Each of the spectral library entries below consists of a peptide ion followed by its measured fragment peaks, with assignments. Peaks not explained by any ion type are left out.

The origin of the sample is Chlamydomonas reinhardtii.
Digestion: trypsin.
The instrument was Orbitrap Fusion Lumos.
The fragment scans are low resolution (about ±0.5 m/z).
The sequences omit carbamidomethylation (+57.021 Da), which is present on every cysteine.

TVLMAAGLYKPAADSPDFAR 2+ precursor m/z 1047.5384
1781.99   561 (y17 iso1)
1780.94   524 (y17)
1650.96   1388 (y16 iso1)
1649.94   1361 (y16)
1579.85   1302 (y15 iso1)
1578.90   2009 (y15)
1508.83   1814 (y14 iso1)
1507.83   2202 (y14)
1451.79   540 (y13 iso1)
1450.75   735 (y13)
1338.74   2461 (y12 iso1)
1337.75   2964 (y12)
1175.71   1974 (y11 iso1)
1174.64   2683 (y11)
1029.51   692 (y10-NH3)
949.51   573 (y9)
878.39   638 (y8)
807.45   651 (y7)
693.41   3977 (y6 iso1)
692.38   10000 (y6)
644.38   994 (b7)
626.39   1792 (b7-H2O)
605.32   934 (y5)
588.36   668 (y5-NH3)
569.31   640 (b6-H2O)
516.33   704 (b5)
498.27   834 (b5-H2O)
445.27   1006 (b4)
427.30   468 (b4-H2O)
394.21   994 (y3 iso1)
393.26   5049 (y3)
314.26   3928 (b3)
246.16   577 (y2)
201.22   4177 (b2)
175.17   1136 (y1)
173.15   2825 (a2)
Assignment confidence: near certain